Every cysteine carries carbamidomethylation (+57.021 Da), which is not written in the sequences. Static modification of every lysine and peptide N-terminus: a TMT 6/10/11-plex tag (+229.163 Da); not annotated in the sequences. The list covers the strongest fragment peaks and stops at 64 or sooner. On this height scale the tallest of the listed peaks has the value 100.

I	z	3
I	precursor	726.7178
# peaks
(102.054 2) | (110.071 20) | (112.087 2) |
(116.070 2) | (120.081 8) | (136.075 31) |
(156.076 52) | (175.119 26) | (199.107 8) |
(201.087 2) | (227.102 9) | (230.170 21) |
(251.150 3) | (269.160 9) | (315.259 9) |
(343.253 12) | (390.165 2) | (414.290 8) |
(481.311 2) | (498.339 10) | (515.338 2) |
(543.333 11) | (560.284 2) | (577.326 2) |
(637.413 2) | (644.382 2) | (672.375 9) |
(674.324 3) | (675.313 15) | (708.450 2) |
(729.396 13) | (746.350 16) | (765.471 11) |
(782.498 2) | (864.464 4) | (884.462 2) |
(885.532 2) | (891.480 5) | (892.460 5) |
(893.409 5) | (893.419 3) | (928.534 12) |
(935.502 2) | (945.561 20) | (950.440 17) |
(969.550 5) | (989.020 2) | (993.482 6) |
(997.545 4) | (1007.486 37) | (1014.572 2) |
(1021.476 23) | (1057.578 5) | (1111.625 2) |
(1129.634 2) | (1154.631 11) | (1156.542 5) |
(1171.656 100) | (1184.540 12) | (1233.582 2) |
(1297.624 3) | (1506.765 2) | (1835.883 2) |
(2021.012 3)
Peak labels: y10 = 1171.656; b7 = 1007.486; Y immonium = 136.075; y1 = 175.119; intact tag = 230.170; y8 = 945.561; b5 = 729.396; b1 = 343.253; y8-NH3 = 928.534; y10-NH3 = 1154.631; b3 = 543.333; y7-NH3 = 765.471; y4 = 498.339; a1 = 315.259; int. PE = 227.102; b4 = 672.375; int. PE-CO = 199.107; b2 = 414.290; b6 = 892.460; y9-NH3 = 1057.578; a6 = 864.464; int. PEYGAR = 674.324; y16 = 1835.883; R-NH3 immonium = 112.087; a4 = 644.382; a3 = 515.338; y7 = 782.498; y13 = 1506.765; y10-H2O 2+ = 577.326; y6-NH3 = 708.450; b9 = 1233.582; int. AE = 201.087; E immonium = 102.054; y4-NH3 = 481.311; y5-NH3 = 637.413; int. PEY = 390.165
Best hit: IAEEGYDPEYGARPLIR - secure, 99%
Bond coverage: 11 of 16
Source protein: ATP-dependent Clp protease ATP-binding subunit ClpC (clpC, Q99W78)
Location: 751-767
Protein's organism: Staphylococcus aureus
Observed mass: 2177.132 Da
Residues the ladder does not order: P8-E9, G11-R13, P14-I16

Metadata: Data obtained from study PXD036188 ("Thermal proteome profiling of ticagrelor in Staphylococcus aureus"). The specimen is from Staphylococcus aureus. Experimental condition: tmt mix: ticagrelor doses and temperatures (2D thermal proteome profiling). Enzymatic digestion was performed using trypsin. What were the spectra measured on? Q Exactive.